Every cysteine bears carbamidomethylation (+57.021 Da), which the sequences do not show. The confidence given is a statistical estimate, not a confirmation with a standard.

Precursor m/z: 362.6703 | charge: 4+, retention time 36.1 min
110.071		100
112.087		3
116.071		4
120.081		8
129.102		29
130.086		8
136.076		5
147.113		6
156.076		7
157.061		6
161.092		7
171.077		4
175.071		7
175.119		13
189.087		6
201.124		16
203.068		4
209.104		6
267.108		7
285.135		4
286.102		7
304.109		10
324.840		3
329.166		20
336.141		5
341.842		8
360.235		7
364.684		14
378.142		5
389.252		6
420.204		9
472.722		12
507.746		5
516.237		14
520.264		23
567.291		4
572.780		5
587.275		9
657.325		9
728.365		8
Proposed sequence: TSDLSSEAHCGKR
How sure: 0.99
Modifications: only the fixed ones; Theoretical neutral mass: 1446.6521 Da; Explained intensity: 69%; Measured neutral mass: 1446.652 Da
Peak identities:
m/z 110.071: imm. H
m/z 112.087: imm. R-NH3
m/z 157.061: int(SS-H2O)
m/z 161.092: a2+
m/z 171.077: b2-H2O+
m/z 175.071: int(SS)
m/z 175.119: y1+
m/z 189.087: b2+
m/z 201.124: int(LS)
m/z 203.068: int(SD)
m/z 209.104: int(AH)
m/z 286.102: b3-H2O+
m/z 329.166: y5++
m/z 360.235: y3+
m/z 364.684: y6++
m/z 420.204: y7-H2O++
m/z 472.722: y8++
m/z 516.237: y9++
m/z 520.264: y4+
m/z 572.780: y10++
m/z 657.325: y5+
m/z 728.365: y6+

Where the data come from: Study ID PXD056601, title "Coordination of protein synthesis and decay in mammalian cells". Origin (species): Mus musculus. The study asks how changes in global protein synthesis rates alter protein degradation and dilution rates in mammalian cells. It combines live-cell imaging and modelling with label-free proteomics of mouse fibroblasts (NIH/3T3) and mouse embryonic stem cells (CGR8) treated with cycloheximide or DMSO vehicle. The peptides result from digestion with trypsin. Mass spectrometer Orbitrap Exploris 480, fragmentation HCD.